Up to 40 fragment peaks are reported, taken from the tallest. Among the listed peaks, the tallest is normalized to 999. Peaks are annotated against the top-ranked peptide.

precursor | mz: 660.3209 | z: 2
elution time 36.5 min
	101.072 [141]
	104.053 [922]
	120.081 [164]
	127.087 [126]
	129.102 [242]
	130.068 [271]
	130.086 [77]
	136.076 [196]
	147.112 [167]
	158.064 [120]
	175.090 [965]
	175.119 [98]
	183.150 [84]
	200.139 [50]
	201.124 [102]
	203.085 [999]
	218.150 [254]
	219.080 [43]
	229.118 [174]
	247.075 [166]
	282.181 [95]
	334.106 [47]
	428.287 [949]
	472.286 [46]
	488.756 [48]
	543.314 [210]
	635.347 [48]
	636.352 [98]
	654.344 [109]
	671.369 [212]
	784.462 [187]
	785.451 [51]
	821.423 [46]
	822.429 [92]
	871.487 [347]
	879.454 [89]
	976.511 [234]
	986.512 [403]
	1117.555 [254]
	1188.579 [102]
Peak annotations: no assignments
Proposed sequence: unidentified

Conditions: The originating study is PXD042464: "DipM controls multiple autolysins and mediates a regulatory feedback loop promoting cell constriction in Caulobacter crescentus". The sample analysed here came from Caulobacter vibrioides. Conditions of this sample: strain: NA1000 derivative; material: cells; extract: anti-FLAG co-immunoprecipitation after formaldehyde crosslinking. The enzyme used for digestion was trypsin. The mass spectrometer used was Q Exactive Plus, with HCD as the fragmentation method.